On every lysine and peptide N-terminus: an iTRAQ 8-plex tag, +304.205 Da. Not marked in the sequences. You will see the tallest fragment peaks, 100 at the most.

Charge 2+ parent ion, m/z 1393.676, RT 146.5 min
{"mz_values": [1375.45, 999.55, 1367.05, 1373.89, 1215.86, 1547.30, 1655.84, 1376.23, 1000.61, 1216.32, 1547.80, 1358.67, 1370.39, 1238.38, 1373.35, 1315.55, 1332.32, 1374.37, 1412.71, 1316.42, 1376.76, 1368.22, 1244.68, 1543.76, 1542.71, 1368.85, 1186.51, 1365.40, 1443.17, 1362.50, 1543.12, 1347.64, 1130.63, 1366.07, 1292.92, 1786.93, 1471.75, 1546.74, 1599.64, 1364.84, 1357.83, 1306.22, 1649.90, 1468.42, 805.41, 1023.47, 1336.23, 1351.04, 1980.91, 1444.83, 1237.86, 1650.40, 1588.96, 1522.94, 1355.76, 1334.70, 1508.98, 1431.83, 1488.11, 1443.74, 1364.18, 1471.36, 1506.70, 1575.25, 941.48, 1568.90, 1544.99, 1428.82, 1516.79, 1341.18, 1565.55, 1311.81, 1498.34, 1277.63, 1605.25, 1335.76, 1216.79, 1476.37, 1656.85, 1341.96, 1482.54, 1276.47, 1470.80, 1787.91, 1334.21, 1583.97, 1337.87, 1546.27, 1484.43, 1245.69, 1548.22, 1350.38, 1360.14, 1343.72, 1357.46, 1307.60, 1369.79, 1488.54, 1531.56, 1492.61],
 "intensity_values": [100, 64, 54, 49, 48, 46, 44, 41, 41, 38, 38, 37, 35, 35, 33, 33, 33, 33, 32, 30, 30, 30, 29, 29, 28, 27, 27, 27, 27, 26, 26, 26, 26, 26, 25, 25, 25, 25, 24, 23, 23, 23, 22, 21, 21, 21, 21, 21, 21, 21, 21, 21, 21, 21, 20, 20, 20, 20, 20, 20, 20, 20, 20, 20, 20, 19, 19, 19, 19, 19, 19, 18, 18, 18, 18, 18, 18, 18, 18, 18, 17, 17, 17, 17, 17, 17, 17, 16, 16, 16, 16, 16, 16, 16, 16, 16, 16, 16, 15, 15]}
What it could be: {"EQ[+0.9840]QNAFYEILNMPNLNEEQR isolated at M+1": "low"}
Labelled peaks: 805.41 b4+; 999.55 y8+; 1000.61 y8+ isotope; 1023.47 b6+; 1130.63 y9+; 1186.51 b7+; 1244.68 y10+; 1245.69 y10+ isotope; 1315.55 b8+; 1316.42 b8+ isotope; 1357.83 y11+; 1428.82 b9+; 1470.80 y12+; 1599.64 y13+; 1655.84 b11+; 1656.85 b11+ isotope; 1786.93 b12+; 1787.91 b12+ isotope; 1980.91 y16+

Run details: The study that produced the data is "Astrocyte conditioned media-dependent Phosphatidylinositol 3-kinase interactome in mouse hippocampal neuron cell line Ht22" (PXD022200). Derived from Mus musculus. Sample conditions: strain: Ht22; material: cells; extract: PI3K p85 immunoprecipitate; mixed channels: astrocyte conditioned media x3, cell-free media x3, blocking-peptide negative control. Enzymatic digestion was performed using trypsin. Instrument: Orbitrap Fusion (fragmentation by CID). Fragment masses are of low resolution, good to about 0.5 m/z.